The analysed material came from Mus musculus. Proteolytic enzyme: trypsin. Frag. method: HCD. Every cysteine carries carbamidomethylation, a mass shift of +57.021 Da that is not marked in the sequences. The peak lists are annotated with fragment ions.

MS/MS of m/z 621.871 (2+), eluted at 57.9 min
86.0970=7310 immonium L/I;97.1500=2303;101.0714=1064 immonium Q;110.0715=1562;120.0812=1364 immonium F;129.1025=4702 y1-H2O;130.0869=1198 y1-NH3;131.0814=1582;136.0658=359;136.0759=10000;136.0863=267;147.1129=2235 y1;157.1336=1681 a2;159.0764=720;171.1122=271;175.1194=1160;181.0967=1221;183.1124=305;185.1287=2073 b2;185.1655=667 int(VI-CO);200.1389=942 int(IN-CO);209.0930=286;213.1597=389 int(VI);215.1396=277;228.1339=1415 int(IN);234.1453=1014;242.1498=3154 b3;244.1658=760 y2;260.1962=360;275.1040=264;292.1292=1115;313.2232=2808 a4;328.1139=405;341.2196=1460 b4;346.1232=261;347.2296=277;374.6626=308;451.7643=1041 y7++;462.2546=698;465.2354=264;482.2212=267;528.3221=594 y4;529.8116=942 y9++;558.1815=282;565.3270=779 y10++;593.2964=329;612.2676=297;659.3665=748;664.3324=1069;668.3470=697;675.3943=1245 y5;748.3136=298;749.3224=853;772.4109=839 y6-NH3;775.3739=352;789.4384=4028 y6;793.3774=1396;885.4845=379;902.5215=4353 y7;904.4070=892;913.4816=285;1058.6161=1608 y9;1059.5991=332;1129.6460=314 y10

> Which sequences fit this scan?
LAGVINFQRPK
Posterior probability: 99%
Lower-ranked matches: none
Looks chimeric with: SAYQEAMDISK (2+, m/z 621.79): 159.0764 (b2); 234.1453 (y2); 347.2296 (y3); 462.2546 (y4); 593.2964 (y5); 664.3324 (y6); 793.3774 (y7)